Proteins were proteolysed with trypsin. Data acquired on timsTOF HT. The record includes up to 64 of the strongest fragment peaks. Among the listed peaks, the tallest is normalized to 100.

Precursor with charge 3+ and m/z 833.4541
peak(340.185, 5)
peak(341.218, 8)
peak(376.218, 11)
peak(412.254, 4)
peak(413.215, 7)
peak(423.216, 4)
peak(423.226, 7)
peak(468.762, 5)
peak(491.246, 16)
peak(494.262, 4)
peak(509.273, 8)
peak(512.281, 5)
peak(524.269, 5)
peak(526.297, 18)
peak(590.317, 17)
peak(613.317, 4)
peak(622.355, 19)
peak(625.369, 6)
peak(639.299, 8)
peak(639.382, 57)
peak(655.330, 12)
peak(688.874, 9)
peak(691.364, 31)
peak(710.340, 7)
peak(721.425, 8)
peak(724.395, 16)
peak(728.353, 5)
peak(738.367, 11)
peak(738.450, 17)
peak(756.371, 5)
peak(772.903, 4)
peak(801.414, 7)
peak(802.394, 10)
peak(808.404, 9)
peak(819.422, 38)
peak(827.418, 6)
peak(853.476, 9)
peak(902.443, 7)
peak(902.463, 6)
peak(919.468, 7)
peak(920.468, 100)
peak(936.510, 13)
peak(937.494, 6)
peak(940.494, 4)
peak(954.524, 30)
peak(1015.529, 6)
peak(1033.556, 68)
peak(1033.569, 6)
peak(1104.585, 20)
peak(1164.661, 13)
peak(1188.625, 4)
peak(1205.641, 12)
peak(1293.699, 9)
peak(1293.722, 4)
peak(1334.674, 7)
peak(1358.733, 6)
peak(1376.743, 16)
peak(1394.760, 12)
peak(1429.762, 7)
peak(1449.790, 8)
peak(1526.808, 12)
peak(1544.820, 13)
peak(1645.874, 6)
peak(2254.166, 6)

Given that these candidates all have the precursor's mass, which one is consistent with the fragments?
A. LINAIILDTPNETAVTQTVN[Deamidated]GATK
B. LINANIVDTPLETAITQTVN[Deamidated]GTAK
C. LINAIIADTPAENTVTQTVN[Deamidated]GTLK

The peptide is LINANIVDTPLETAITQTVN[Deamidated]GTAK (B). b and y ions matched: 8 for A, 24 for B and 2 for C.

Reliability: secure
Fragment annotation: 920.468 (y(9)) | 1033.556 (y(10)) | 639.382 (b(6)) | 819.422 (y(8)) | 691.364 (y(7)) | 954.524 (b(9)) | 1104.585 (y(11)) | 622.355 (b(6)-NH3) | 526.297 (b(5)) | 590.317 (y(6)) | 738.450 (b(7)) | 724.395 (y(14)²⁺) | 1376.743 (b(13)-H2O) | 491.246 (y(5)) | 936.510 (b(9)-H2O) | 1544.820 (y(15)) | 1164.661 (b(11)) | 1394.760 (b(13)) | 1526.808 (y(15)-H2O) | 1205.641 (y(12)) | 376.218 (y(4)) | 802.394 (y(8)-NH3) | 853.476 (b(8)) | 1293.699 (b(12)) | 509.273 (b(5)-NH3) | 341.218 (b(3)) | 721.425 (b(7)-NH3) | 1334.674 (y(13)) | 801.414 (y(8)-H2O) | 1429.762 (y(14)-H2O) | 413.215 (internal INAN) | 1033.569 (b(10)-H2O) | 1645.874 (y(16)) | 1015.529 (y(10)-H2O) | 937.494 (b(9)-NH3) | 2254.166 (y(22)-H2O) | 902.463 (y(9)-H2O) | 340.185 (internal PLE) | 1188.625 (y(12)-NH3) | 772.903 (y(15)²⁺) | 412.254 (b(4))